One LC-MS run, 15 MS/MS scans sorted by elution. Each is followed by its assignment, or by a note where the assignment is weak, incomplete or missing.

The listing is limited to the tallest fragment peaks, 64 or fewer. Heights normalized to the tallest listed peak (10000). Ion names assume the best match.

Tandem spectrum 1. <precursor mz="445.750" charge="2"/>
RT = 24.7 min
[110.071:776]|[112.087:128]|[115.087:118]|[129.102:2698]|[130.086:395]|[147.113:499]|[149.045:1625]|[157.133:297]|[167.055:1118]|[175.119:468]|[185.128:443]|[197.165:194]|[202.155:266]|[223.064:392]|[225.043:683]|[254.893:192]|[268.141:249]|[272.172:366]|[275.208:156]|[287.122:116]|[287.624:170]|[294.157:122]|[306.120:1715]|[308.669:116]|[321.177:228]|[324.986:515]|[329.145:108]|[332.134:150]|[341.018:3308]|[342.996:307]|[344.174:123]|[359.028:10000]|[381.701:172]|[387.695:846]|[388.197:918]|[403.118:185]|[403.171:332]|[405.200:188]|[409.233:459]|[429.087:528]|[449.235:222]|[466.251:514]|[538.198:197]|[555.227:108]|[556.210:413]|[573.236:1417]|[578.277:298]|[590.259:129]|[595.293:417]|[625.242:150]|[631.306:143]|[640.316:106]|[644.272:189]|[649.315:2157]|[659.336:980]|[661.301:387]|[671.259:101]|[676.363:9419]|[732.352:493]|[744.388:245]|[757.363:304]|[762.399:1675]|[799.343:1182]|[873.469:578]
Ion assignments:
147.113,y1 +K
321.177,y3 +SS
449.235,y4 +Q
578.277,y5 +E
649.315,y6 +A
762.399,y7 +L
381.701,y7(2+)
744.388,b7
129.102,y1-18
130.086,y1-17
631.306,y6-18
Peptide matches:
#1 KLAEQSSK (confidence 90%)
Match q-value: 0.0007

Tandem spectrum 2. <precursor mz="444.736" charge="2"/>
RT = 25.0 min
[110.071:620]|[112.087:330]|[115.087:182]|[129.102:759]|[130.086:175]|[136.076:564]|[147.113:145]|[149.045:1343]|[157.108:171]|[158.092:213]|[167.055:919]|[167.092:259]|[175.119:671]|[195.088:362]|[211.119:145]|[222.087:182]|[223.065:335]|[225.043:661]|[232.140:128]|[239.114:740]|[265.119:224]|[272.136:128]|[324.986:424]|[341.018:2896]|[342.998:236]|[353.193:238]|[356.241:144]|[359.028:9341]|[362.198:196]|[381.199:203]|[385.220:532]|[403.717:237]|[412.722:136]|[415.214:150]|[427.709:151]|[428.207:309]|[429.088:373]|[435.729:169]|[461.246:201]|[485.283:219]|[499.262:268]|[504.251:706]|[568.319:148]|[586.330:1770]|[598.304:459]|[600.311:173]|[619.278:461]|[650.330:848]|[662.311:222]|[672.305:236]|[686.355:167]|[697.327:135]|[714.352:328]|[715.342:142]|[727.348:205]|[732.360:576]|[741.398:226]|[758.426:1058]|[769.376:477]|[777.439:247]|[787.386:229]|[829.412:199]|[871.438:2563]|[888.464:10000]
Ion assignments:
175.119,y1 +R
504.251,y4 +NTN
619.278,y5 +D
732.360,y6 +I
385.220,b3 +RID
499.262,b4 +N
600.311,b5 +T
714.352,b6 +N
157.108,y1-18
158.092,y1-17
272.136,y2-17
715.342,y6-17
697.327,b6-17
686.355,a6
435.729,prec-18(2+)
888.464,prec
112.087,imm(R-17)
Peptide matches:
#1 RIDNTNR (confidence 90%)
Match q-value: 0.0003

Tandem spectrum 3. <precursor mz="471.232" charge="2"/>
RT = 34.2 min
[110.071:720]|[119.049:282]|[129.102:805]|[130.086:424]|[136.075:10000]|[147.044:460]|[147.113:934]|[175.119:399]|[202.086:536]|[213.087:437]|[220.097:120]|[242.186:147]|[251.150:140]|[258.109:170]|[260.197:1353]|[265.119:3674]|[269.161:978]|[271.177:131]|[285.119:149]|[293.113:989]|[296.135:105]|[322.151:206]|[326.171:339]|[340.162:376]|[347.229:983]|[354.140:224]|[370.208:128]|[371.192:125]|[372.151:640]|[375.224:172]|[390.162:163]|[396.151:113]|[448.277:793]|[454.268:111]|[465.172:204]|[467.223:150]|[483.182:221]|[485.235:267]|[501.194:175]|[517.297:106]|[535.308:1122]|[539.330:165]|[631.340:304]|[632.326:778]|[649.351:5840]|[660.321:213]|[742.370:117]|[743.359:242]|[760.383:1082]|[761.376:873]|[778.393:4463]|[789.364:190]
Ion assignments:
147.113,y1 +K
260.197,y2 +L
347.229,y3 +S
448.277,y4 +T
535.308,y5 +S
649.351,y6 +N
778.393,y7 +E
293.113,b2 +YE
129.102,y1-18
130.086,y1-17
242.186,y2-18
517.297,y5-18
631.340,y6-18
632.326,y6-17
760.383,y7-18
265.119,a2
390.162,int NSTS
136.075,imm(Y)
Peptide matches:
#1 YENSTSLK (confidence 99%)
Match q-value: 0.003

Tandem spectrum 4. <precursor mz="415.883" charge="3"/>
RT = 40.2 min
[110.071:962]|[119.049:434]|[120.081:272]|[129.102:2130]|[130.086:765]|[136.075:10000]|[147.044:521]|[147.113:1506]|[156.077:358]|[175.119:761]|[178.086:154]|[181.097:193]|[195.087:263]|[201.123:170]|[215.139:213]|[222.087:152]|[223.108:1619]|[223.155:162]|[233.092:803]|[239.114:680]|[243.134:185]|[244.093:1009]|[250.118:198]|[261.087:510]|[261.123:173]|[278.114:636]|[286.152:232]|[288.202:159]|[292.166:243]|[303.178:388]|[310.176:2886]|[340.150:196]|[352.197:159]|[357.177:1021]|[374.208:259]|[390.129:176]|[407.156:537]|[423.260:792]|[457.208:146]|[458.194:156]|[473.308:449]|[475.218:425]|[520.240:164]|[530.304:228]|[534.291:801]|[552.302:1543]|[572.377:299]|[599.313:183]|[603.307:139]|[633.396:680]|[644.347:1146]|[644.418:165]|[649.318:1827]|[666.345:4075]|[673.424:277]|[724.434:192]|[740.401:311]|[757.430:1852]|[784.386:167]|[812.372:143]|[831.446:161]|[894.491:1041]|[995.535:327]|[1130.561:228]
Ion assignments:
175.119,y1 +R
303.178,y2 +Q
530.304,y4 +NL
644.347,y5 +N
757.430,y6 +I
894.491,y7 +H
995.535,y8 +T
286.152,y2-17
740.401,y6-17
233.092,b2-18
812.372,b7-18
223.108,a2
239.114,int TH
352.197,int THI
110.071,imm(H)
136.075,imm(Y)
Peptide matches:
#1 SYTHINNLQR (confidence 99%)
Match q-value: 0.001

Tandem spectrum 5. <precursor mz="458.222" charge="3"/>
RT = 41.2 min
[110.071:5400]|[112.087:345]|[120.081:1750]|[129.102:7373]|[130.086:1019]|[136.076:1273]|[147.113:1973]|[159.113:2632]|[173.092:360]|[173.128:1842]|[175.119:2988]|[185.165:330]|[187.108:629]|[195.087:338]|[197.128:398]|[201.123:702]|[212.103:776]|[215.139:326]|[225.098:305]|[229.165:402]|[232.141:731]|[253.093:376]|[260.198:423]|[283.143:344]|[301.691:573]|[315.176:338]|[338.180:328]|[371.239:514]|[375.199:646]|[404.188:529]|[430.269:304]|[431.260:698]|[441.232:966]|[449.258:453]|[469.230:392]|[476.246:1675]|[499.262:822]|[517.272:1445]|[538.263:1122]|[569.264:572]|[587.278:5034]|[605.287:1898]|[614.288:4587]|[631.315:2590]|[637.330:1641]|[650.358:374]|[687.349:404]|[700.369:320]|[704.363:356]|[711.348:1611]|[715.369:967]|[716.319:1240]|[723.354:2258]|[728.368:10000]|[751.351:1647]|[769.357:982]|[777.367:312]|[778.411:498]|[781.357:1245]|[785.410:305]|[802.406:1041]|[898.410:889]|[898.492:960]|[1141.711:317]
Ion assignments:
175.119,y1 +R
375.199,y3 +AE
476.246,y4 +T
605.287,y5 +E
201.123,b2 +LS
338.180,b3 +H
538.263,b5 +AE
637.330,b6 +V
587.278,y5-18
173.128,a2
110.071,imm(H)
112.087,imm(R-17)
Peptide matches:
#1 LSHAEVMETAER (confidence 99%)
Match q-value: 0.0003

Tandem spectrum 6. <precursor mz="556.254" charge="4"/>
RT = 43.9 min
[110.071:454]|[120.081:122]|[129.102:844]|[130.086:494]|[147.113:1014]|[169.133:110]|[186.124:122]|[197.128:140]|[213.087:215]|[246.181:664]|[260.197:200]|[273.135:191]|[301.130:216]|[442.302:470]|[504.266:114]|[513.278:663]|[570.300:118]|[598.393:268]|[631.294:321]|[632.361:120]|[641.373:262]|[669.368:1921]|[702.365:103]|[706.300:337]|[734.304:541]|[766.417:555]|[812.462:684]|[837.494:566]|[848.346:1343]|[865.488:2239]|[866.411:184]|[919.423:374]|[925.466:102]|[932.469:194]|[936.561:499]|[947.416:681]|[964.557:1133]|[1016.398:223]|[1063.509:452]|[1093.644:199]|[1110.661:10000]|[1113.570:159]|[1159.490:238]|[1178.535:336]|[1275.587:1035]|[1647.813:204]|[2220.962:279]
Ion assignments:
147.113,y1 +K
260.197,y2 +I
504.266,y4 +DE
632.361,y5 +K
932.469,y8 +GNE
1063.509,y9 +M
1178.535,y10 +D
1275.587,y11 +P
734.304,b6
848.346,b7 +N
947.416,b8 +V
1159.490,b10 +PD
129.102,y1-18
130.086,y1-17
919.423,a8
110.071,imm(H)
Peptide matches:
#1 GC[+57.0215]HELHNVPDMGNEKDEIK (confidence 99%)
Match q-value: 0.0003

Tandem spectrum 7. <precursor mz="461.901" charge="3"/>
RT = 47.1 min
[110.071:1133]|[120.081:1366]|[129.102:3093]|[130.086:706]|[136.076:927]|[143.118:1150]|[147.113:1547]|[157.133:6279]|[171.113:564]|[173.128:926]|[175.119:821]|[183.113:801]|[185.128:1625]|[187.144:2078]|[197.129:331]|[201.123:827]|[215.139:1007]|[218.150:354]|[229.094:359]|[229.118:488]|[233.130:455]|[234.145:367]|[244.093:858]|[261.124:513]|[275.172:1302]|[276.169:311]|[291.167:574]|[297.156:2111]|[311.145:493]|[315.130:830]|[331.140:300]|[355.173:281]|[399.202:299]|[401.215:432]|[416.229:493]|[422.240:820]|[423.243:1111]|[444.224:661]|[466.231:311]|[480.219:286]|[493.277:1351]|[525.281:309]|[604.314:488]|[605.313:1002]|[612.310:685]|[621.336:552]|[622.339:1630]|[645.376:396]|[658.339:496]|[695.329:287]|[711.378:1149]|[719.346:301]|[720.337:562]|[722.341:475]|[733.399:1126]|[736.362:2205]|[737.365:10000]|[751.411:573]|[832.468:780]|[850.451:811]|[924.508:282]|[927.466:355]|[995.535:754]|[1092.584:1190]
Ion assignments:
175.119,y1 +R
276.169,y2 +T
927.466,y8
229.118,b2 +LD
201.123,a2
110.071,imm(H)
Peptide matches:
#1 LDDINATHLDTR (confidence 60%)
Apparently also in the isolation window: KYPYVGFKPER, charge 3, m/z 461.92; its peaks: y3 401.215, y6 733.399, y7 832.468, y8 995.535, y9 1092.584

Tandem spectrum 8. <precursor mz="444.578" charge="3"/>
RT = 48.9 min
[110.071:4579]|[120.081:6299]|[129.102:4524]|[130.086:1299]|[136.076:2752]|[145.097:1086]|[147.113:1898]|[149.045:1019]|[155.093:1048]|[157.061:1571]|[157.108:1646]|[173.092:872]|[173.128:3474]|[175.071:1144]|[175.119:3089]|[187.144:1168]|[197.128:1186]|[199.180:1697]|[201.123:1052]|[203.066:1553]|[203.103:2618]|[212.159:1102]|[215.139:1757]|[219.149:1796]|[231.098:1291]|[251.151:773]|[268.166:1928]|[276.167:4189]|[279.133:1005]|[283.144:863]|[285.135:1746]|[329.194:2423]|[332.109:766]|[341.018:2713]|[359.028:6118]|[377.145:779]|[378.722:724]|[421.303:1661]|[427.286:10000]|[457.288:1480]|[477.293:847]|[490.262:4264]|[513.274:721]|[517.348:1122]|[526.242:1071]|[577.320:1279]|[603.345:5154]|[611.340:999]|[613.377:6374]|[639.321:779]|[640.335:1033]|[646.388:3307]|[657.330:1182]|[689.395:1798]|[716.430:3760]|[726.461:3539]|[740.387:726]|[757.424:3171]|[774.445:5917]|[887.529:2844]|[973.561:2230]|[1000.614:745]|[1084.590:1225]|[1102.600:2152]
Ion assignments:
175.119,y1 +R
517.348,y4 +TIK
646.388,y5 +E
774.445,y6 +Q
887.529,y7 +I
1000.614,y8 +I
203.066,b2 +SD
332.109,b3 +E
157.108,y1-18
757.424,y6-17
378.722,y6-18(2+)
175.071,a2
Peptide matches:
#1 SDEIIQETIKR (confidence 99%)
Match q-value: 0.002

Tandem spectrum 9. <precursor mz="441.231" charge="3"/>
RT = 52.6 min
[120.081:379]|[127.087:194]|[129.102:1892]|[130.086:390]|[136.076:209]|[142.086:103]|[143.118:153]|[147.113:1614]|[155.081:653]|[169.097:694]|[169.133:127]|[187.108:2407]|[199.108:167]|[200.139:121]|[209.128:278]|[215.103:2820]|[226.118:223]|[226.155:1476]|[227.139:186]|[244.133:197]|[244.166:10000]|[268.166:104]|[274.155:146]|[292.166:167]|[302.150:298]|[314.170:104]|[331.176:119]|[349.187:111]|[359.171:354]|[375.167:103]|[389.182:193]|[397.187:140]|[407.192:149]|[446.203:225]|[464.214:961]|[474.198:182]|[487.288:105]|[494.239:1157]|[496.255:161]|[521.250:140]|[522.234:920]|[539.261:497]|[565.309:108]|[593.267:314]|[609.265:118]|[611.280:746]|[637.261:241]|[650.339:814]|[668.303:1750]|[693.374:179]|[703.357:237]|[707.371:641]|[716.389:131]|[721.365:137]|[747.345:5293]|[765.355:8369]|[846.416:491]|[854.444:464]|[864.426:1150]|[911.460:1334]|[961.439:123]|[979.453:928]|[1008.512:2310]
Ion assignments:
147.113,y1 +K
244.166,y2 +P
487.288,y4 +KD
707.371,y6 +GY
854.444,y7 +F
911.460,y8 +G
1008.512,y9 +P
215.103,b2 +VD
314.170,b3 +V
129.102,y1-18
130.086,y1-17
226.155,y2-18
227.139,y2-17
187.108,a2
127.087,int PG-28
155.081,int PG
292.166,int YK
302.150,int PGF
349.187,int GYK
359.171,int PGFG
407.192,int YKD
464.214,int GYKD
496.255,int FGYK
522.234,int PGFGY
120.081,imm(F)
136.076,imm(Y)
Peptide matches:
#1 VDVPGFGYKDPK (confidence 99%)
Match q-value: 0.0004

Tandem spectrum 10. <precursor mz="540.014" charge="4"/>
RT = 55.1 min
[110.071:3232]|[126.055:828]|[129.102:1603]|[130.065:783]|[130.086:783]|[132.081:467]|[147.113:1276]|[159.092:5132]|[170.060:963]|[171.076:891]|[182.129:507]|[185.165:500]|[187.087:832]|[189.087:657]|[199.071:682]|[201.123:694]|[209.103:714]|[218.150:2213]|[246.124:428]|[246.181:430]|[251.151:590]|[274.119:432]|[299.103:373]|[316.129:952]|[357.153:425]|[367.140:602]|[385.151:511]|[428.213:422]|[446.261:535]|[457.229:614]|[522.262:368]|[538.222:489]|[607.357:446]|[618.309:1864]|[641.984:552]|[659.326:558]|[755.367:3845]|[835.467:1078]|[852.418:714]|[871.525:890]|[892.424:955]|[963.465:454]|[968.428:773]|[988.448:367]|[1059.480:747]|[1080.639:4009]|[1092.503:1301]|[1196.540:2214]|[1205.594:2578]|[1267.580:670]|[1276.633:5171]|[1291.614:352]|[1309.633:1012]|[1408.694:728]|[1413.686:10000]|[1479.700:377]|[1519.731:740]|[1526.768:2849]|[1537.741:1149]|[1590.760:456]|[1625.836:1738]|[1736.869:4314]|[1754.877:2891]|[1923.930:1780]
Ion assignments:
147.113,y1 +K
218.150,y2 +A
446.261,y4 +VE
618.309,y6 +GD
755.367,y7 +H
892.424,y8 +H
963.465,y9 +A
1092.503,y10 +E
1205.594,y11 +I
1276.633,y12 +A
1413.686,y13 +H
1526.768,y14 +I
1625.836,y15 +V
1754.877,y16 +E
129.102,y1-18
130.086,y1-17
201.123,y2-17
1736.869,y16-18
1923.930,y17-17
199.071,b2-18
385.151,b3-18
189.087,a2
209.103,int HA
246.124,int SW-28
251.151,int IH
274.119,int SW
316.129,int WE
110.071,imm(H)
159.092,imm(W)
Peptide matches:
#1 ESWEVIHAIEAHHGDVEAK (confidence 99%)
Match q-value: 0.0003

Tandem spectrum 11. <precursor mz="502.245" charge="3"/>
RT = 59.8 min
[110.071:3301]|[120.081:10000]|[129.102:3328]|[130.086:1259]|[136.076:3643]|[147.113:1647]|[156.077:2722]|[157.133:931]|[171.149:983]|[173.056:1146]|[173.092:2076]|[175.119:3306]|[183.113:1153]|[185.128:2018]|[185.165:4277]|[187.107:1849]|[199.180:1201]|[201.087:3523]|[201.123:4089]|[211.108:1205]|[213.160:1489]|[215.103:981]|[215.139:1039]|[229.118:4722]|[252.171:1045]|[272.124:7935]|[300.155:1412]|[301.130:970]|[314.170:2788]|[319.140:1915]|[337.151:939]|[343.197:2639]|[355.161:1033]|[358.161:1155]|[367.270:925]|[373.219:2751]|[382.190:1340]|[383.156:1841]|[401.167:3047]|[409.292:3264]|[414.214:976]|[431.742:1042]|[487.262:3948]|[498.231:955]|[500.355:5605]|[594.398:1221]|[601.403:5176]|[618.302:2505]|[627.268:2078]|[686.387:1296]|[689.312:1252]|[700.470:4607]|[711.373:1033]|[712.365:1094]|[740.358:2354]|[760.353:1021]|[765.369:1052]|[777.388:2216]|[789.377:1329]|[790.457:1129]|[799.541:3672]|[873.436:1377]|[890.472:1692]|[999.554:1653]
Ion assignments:
175.119,y1 +R
373.219,y3 +PT
487.262,y4 +N
618.302,y5 +M
765.369,y6 +F
382.190,b3 +LMH
627.268,b6 +MGG
740.358,b7 +I
712.365,a7
110.071,imm(H)
120.081,imm(F)
Peptide matches:
#1 LMHMGGIFMNPTR (confidence 99%)
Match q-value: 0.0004

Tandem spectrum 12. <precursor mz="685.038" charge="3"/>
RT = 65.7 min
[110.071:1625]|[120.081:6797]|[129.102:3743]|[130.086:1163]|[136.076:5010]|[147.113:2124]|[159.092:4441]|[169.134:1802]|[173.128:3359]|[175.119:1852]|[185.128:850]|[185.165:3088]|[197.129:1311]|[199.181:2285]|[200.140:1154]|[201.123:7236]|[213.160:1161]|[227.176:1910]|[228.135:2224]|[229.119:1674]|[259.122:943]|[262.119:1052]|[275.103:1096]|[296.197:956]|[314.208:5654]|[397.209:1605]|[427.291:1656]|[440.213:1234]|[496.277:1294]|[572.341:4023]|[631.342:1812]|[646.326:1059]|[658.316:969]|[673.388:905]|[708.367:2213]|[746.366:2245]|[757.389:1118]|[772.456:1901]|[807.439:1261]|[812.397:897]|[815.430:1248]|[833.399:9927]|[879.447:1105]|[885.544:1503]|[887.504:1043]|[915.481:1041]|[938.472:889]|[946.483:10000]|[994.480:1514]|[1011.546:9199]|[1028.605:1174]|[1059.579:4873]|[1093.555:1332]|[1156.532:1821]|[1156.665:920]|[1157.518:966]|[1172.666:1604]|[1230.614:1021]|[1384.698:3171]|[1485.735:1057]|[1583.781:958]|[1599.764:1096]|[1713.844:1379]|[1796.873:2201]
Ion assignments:
147.113,y1 +K
572.341,y5
815.430,y7 +QD
1011.546,y9 +PV
262.119,b2 +FN
658.316,b6
757.389,b7 +V
129.102,y1-18
130.086,y1-17
120.081,imm(F)
Peptide matches:
#1 FNPGLEVVSVPVQDPSIQK (confidence 90%)
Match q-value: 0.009

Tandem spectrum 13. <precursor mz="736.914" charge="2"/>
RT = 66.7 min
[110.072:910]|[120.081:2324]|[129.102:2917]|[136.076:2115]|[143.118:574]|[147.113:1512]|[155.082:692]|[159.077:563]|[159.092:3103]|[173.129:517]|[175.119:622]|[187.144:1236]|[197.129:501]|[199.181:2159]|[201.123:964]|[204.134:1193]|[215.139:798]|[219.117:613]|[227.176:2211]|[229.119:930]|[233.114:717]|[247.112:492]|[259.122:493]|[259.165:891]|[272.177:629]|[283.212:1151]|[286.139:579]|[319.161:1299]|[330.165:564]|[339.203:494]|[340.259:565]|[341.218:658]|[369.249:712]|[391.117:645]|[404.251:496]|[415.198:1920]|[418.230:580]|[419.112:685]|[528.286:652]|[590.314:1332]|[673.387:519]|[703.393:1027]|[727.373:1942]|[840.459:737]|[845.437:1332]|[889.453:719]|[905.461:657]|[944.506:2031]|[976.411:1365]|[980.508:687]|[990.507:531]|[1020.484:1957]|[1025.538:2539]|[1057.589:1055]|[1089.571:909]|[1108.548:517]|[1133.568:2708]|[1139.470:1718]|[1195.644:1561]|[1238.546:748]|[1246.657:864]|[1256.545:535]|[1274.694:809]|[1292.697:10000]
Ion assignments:
147.113,y1 +K
590.314,y6
703.393,y7 +L
905.461,y9 +DS
1020.484,y10 +D
1133.568,y11 +L
1246.657,y12 +I
227.176,b2 +IL
340.259,b3 +I
129.102,y1-18
201.123,y2-17
199.181,a2
286.139,int AVD
Peptide matches:
#1 ILILDDSLSAVDAK (confidence 99%)
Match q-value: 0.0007

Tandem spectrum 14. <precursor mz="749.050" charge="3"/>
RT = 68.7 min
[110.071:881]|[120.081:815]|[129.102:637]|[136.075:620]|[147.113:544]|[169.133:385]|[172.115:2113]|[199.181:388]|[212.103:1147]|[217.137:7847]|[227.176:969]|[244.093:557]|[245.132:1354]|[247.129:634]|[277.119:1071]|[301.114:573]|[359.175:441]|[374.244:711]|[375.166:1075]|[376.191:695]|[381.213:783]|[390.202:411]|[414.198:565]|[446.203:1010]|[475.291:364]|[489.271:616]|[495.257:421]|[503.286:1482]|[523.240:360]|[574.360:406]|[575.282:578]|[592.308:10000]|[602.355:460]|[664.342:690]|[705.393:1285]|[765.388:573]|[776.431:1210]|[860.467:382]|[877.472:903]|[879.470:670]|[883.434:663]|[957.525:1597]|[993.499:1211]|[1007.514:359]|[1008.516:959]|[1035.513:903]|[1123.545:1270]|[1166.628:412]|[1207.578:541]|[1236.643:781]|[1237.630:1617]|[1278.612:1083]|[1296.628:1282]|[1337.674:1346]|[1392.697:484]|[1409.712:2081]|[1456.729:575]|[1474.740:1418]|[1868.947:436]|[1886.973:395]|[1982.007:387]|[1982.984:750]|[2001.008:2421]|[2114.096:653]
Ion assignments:
147.113,y1 +K
381.213,y3 +YA
495.257,y4 +N
592.308,y5 +P
705.393,y6 +I
776.431,y7 +A
877.472,y8 +T
1008.516,y9 +M
1123.545,y10 +D
1337.674,y12 +TI
1474.740,y13 +H
879.470,y16(2+) +GLL
1886.973,y17 +E
2001.008,y18 +N
2114.096,y19 +I
245.132,b2 +MI
359.175,b3 +N
1237.630,b11
129.102,y1-18
575.282,y5-17
1456.729,y13-18
1868.947,y17-18
1982.984,y18-18
217.137,a2
199.181,int LL-28
212.103,int PN
227.176,int LL
244.093,int NE
301.114,int NEG
375.166,int PNY
414.198,int INEG
446.203,int PNYA
110.071,imm(H)
136.075,imm(Y)
Peptide matches:
#1 MINEGLLHTIDMTAIPNYAK (confidence 99%)
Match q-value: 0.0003

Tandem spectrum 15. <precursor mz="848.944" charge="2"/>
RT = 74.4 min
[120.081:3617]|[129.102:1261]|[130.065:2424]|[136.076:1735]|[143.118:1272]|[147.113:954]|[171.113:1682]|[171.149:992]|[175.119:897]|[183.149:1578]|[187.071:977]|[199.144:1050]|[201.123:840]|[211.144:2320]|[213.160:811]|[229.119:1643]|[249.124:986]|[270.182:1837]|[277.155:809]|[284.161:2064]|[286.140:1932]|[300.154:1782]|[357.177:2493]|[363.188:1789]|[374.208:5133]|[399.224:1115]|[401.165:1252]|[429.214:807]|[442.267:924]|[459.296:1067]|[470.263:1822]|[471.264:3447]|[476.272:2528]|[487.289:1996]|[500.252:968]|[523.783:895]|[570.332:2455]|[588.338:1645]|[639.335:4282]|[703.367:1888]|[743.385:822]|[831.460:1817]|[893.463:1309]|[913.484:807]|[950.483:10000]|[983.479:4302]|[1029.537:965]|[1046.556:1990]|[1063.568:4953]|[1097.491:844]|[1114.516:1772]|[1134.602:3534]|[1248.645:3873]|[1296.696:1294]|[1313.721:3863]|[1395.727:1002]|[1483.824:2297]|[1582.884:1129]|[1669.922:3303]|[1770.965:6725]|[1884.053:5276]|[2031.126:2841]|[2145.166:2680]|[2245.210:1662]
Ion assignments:
175.119,y1 +R
893.463,y7
950.483,y8 +G
1063.568,y9 +I
1134.602,y10 +A
1248.645,y11 +N
1395.727,y12 +F
284.161,b3-18
120.081,imm(F)
Peptide matches:
#1 STLFNAIGGTFWLNR (confidence 98%)
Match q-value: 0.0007
Apparently also in the isolation window: LGMTNFLTSVGLPAVPQMVYRPR, charge 3, m/z 849.79; its peaks: b2 171.113, y8 1046.556, y11 1313.721, y13 1483.824, y14 1582.884, y15 1669.922, y16 1770.965, y17 1884.053, y18 2031.126, y19 2145.166

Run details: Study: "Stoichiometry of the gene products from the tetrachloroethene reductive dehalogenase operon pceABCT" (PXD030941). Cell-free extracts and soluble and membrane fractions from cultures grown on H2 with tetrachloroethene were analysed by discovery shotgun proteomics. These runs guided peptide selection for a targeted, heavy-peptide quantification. The digestion used trypsin. Acquisition was done on Orbitrap Exploris 480.